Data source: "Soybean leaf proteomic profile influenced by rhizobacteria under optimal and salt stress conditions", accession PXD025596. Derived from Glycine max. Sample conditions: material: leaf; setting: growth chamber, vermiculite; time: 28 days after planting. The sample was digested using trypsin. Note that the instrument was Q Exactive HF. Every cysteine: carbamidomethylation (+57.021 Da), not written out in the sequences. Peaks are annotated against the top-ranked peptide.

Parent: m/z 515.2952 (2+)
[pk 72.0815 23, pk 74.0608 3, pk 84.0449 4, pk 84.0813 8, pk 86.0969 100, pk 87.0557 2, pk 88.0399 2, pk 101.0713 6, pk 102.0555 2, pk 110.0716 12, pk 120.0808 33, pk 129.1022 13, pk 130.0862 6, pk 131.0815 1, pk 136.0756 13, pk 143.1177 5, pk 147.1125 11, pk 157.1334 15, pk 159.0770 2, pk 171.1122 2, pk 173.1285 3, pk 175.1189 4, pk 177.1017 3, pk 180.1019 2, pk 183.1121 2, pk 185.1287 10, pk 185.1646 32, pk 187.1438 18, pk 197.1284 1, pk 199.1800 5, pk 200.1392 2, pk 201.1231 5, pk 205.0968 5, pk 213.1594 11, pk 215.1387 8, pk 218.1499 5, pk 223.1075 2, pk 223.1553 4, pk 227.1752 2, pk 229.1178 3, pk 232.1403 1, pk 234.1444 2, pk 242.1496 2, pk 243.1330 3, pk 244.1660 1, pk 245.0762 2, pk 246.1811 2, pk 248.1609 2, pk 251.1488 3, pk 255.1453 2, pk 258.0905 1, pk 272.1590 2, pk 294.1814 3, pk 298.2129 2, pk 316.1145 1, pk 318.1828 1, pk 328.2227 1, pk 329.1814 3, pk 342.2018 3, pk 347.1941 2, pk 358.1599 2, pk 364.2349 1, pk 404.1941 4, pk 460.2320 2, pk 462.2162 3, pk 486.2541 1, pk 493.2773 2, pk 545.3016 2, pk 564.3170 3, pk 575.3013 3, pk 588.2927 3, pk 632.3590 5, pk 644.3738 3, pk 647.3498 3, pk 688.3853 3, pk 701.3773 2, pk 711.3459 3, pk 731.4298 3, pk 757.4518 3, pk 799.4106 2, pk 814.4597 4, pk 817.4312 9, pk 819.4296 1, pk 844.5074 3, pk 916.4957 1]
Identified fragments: 147.1125 (y1 +K) | 218.1499 (y2 +A) | 347.1941 (y3 +E) | 462.2162 (y4 +D) | 575.3013 (y5 +L) | 688.3853 (y6 +L) | 817.4312 (y7 +E) | 916.4957 (y8 +V) | 213.1594 (b2 +LV) | 342.2018 (b3 +E) | 129.1022 (y1-H2O) | 130.0862 (y1-NH3) | 200.1392 (y2-H2O) | 201.1231 (y2-NH3) | 329.1814 (y3-H2O) | 799.4106 (y7-H2O) | 185.1646 (a2) | 199.1800 (int LL-CO) | 215.1387 (int EL-CO) | 227.1752 (int LL) | 229.1178 (int VE) | 243.1330 (int EL) | 245.0762 (int DE) | 316.1145 (int DEA) | 358.1599 (int LDE) | 72.0815 (V immonium) | 84.0449 (E-H2O immonium) | 84.0813 (K-NH3 immonium) | 86.0969 (L/I immonium) | 88.0399 (D immonium) | 102.0555 (E immonium)
Potential peptides: {"LVELLDEAK": "99%"}
Backbone bonds with an ion: 8 of 8
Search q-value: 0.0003
Residues the ladder does not order: none
Likely co-fragmented peptide: AILVGESIVK [z=2] - 185.1287 (b2) | 246.1811 (y2) | 298.2129 (b3) | 632.3590 (y6) | 731.4298 (y7) | 844.5074 (y8)